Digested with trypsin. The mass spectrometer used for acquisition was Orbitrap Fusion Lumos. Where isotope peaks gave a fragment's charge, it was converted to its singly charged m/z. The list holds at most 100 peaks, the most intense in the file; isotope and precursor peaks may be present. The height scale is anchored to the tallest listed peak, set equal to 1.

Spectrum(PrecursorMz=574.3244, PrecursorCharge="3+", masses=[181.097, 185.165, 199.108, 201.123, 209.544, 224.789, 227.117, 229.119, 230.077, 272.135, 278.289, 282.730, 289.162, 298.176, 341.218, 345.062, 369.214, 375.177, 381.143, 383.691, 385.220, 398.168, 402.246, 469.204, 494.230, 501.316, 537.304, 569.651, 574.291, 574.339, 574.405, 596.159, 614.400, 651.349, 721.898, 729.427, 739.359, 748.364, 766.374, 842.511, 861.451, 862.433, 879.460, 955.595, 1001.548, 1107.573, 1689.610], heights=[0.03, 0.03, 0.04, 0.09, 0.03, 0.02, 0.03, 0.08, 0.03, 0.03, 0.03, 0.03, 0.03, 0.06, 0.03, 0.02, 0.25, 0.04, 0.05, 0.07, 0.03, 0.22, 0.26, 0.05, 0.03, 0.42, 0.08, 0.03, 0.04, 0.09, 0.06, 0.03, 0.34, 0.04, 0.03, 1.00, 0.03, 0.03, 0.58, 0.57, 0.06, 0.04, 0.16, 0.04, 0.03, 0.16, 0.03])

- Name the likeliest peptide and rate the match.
  PTVAPANDLLDIVLNR 99%

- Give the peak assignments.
  y2 at 289.162; y3 at 402.246; y4 at 501.316; y5 at 614.400; y6 at 729.427; y7 at 842.511; y8 at 955.595; b2 at 199.108; b3 at 298.176; b4 at 369.214; b6 at 537.304; b7 at 651.349; b8 at 766.374; b9 at 879.460; b11 at 1107.573; y2-NH3 at 272.135; y3-NH3 at 385.220; b2-H2O at 181.097; b8-H2O at 748.364; b9-H2O at 861.451; b9-NH3 at 862.433; a4 at 341.218; internal TV at 201.123; internal DL at 229.119; internal ND at 230.077; internal PAND at 398.168

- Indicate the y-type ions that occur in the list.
  y2, y3, y4, y5, y6, y7 and y8.

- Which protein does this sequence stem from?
  Nucleolar GTP-binding protein 1 (NOG1, Q02892), residues 9 to 24.